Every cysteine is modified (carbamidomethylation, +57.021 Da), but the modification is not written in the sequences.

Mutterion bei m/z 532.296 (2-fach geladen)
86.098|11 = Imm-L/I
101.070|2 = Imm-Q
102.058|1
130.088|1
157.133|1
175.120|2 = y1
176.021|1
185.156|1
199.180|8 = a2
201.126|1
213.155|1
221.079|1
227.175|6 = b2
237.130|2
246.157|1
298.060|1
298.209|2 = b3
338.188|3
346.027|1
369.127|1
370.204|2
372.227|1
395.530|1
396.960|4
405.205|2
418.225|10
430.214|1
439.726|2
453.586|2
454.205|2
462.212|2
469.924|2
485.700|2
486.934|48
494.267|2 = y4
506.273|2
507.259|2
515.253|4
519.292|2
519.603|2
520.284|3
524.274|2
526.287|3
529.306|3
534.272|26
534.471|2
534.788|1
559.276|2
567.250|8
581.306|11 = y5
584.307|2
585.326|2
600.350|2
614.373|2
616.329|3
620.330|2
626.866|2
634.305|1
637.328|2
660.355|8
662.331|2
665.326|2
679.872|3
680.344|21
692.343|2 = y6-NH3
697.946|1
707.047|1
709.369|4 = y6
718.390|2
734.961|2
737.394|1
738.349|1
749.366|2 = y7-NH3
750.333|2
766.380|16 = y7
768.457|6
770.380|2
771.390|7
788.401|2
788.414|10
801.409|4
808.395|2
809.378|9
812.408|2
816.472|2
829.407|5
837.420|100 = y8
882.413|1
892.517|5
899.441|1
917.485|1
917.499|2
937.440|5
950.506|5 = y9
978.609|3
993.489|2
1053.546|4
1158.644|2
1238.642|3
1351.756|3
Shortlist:
1. LLAGQSYVGR | 0.99
PTMs: none
Elemental formula: C47H78N14O14
Monoisotopic mass: 1062.5822 Da
Share of listed intensity explained: 36%
Residues whose order the peaks leave open: Y7-G9

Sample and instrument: Sampled organism(s): Pseudomonas fluorescens. Experimental condition: material: cells; medium: BHI broth; time: 24 h growth; extract: whole-cell lysate, tryptic digest. Digestion protease: trypsin. Tandem mass spectra were obtained on TripleTOF 6600.